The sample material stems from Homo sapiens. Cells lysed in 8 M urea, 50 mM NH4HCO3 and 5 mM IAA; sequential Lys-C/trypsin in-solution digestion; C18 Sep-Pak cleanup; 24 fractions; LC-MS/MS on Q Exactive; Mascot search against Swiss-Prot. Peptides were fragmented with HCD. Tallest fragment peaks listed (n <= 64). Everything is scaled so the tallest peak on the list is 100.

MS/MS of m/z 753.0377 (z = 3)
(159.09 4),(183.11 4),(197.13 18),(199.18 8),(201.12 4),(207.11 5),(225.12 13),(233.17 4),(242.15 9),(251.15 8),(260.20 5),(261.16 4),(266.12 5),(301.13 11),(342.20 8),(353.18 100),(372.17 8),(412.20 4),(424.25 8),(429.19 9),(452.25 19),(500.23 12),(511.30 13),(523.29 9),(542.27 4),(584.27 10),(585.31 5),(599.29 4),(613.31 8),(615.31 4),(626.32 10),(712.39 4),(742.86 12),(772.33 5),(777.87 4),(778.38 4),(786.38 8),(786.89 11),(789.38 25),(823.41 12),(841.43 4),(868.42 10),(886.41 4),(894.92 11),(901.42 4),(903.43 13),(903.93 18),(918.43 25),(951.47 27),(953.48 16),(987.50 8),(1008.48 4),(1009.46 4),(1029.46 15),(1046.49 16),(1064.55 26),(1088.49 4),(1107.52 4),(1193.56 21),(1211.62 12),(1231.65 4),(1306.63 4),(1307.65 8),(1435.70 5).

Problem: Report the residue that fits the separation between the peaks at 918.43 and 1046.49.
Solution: It works out to 128.06, which fits glutamine (Q) (residue mass 128.06).

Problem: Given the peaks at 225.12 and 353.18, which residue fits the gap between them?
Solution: It works out to 128.06, which fits glutamine (Q) (residue mass 128.06).

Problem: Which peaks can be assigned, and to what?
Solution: 353.18 b3, 951.47 b8, 1064.55 b9, 789.38 y6, 918.43 y7, 1193.56 y9, 452.25 b4, 903.93 y14(2+)+i, 197.13 a2, 1046.49 y8, 1029.46 y8-NH3, 225.12 b2, 903.43 y14(2+), 511.30 y4, 500.23 int. AYHQ, 823.41 b7, 1211.62 b10, 301.13 int. YH, 786.89 y12(2+)+i, 894.92 y14-NH3(2+), 626.32 y5, 242.15 int. LQ, 523.29 b5, 429.19 int. YHQ, 424.25 a4, 372.17 int. AYH, 786.38 y12(2+), 251.15 int. HI, 266.12 int. HQ, 260.20 y2, 207.11 b2-H2O, 778.38 y12-NH3(2+)+i, 1008.48 y16-NH3(2+), 777.87 y12-NH3(2+), 901.42 y7-NH3, 233.17 int. LF-CO, 412.20 b7(2+), 542.27 int. YHQL, 261.16 int. LF, 1306.63 y10

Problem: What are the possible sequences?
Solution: (pyro)-QLQVAYHQLFQEYDNHIK
How sure: 0.99
Other candidates: -

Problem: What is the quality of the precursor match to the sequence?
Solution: Expected m/z 753.0394; deviation -2.3 ppm.

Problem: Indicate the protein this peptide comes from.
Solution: NF-kappa-B essential modulator (IKBKG, Q9Y6K9), residues 229 to 246.

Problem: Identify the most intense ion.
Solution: The signal at m/z 353.18 is annotated b3: the first 3 residues (QLQ), charge 1+.

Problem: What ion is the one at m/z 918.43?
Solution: Peak at m/z 918.43, assigned y7: the last 7 residues (EYDNHIK), charge 1+.